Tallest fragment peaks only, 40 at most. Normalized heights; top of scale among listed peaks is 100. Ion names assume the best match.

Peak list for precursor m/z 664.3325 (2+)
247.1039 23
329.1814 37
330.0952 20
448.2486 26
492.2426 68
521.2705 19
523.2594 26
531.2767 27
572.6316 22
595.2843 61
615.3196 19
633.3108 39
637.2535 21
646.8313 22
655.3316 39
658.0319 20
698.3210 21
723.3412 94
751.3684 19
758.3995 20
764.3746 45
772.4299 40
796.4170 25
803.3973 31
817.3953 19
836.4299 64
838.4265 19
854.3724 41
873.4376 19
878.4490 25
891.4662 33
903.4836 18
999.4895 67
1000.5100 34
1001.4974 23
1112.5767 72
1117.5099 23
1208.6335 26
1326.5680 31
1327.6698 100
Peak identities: p at 1327.6698; y6 at 723.3412; y9 at 1112.5767; b4 at 492.2426; y8 at 999.4895; y7 at 836.4299; y5 at 595.2843; y7-CH4SO at 772.4299; p-H2O 2+ at 655.3316; b3 at 329.1814; y4 at 448.2486
Likeliest peptide: NTLYLQM(ox)SSVR
Estimated confidence: near certain
Mods: oxidation on M7; Chemical formula: C56H94N16O19S; Theoretical neutral mass: 1326.6602 Da; Mass error: -7.3 ppm; Bond coverage: 6 of 10; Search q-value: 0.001; Order not shown by the fragments: N1-T2, S8-R11

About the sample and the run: The biological material was derived from Rattus norvegicus. Experimental condition: material: mesenteric artery; extract: anti-acetylated tubulin immunoprecipitation, trypsin and Glu-C digest. Cleaved with trypsin. Tandem mass spectra were obtained on timsTOF Pro. The software merged each recognised isotope cluster into one peak at charge 1.